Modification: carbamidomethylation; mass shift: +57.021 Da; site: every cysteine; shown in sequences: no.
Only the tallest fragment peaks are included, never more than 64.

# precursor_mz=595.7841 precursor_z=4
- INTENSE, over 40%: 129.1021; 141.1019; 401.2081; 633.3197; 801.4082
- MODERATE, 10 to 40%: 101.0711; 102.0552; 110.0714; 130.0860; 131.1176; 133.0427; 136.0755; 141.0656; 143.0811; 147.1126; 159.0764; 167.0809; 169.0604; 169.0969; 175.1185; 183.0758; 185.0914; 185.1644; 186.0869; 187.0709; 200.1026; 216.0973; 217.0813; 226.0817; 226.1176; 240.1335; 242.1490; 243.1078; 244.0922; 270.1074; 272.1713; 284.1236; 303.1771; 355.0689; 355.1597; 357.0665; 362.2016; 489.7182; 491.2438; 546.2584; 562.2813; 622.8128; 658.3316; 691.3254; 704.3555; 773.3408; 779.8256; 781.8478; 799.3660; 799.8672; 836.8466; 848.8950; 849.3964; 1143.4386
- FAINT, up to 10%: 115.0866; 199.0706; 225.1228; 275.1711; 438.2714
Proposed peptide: ANGQENGHVKVN[+0.9840]GDASPAAAESGAK
How sure: possible
Runners-up: ANGQEN[+0.9840]GHVKVNGDASPAAAESGAK (unlikely); AN[+0.9840]GQENGHVKVNGDASPAAAESGAK (unlikely)
Same sequence; the site is what is uncertain.
Protein match: Myristoylated alanine-rich C-kinase substrate (MARCKS, P29966) | Protein positions: 31-55 | Taxon: Homo sapiens | Observed mass: 2379.107 Da
Labelled peaks (top candidate): y1 147.11, y3 275.17, y4 362.20, y5 491.24, y6 562.28, y7 633.32, y8 704.36, y9 801.41, y9++ 401.21, b2 186.09, b3 243.11, y1-H2O 129.10, y1-NH3 130.09, b2-NH3 169.06, b3-NH3 226.08, b16-NH3++ 781.85, int. SGA 216.10, int. PAA 240.13, int. GDA 244.09, Imm-Q 101.07, Imm-E 102.06, Imm-H 110.07

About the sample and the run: Taxon: Homo sapiens. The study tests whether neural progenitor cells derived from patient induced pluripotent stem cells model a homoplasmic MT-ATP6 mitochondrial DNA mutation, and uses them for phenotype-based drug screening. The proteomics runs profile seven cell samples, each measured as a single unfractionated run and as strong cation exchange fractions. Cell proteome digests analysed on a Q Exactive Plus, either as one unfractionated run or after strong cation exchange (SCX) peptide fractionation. Sample details: method: strong cation exchange fractionation; extract: strong cation exchange peptide fraction; fraction: SCX fraction 3. Digestion protease: trypsin. These are HCD spectra.